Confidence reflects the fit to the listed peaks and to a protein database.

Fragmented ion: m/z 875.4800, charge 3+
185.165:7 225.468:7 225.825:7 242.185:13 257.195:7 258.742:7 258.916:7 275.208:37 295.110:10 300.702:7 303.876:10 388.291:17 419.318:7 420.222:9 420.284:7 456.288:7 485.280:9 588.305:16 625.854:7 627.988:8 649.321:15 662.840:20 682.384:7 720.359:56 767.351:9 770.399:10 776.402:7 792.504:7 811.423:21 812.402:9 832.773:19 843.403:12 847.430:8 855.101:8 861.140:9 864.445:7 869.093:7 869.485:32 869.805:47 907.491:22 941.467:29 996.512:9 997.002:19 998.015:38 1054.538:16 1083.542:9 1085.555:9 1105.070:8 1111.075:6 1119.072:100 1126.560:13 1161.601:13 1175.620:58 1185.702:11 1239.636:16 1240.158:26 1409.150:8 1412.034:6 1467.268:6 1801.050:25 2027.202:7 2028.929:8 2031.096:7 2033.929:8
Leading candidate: IVSRPEELREDDVGTGAGLLEIKK - 90%
PTMs: none
Formula: C113H194N32O39
Mass error: +0.0 ppm
Matched intensity: 55%
Bonds covered: 10 of 23
Protein match: T-complex protein 1 subunit gamma (CCT3, P49368)
Residues: 331-354
Organism: Homo sapiens
Observed mass: 2623.418 Da
Interpreted peaks: 185.17 = a(2); 242.19 = int IK; 257.20 = y(2)-H2O; 275.21 = y(2); 388.29 = y(3); 456.29 = b(4); 662.84 = b(11)²⁺; 682.38 = b(6); 720.36 = b(12)²⁺; 811.42 = b(7); 869.49 = parent-H2O³⁺; 869.81 = parent-NH3³⁺; 907.49 = y(17)²⁺; 941.47 = b(18)²⁺; 998.02 = b(19)²⁺; 1054.54 = b(20)²⁺; 1119.07 = b(21)²⁺; 1175.62 = b(22)²⁺; 1185.70 = y(12)

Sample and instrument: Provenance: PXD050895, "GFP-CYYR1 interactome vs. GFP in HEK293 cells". The sample is from Homo sapiens. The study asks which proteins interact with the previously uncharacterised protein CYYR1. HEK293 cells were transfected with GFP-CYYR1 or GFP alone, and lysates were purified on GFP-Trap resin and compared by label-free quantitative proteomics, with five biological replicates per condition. Sample details: strain: HEK293; material: cell lysate; extract: GFP-Trap affinity pull-down. Enzymatic digestion was performed using trypsin. Instrument and fragmentation method: Q Exactive HF-X, HCD.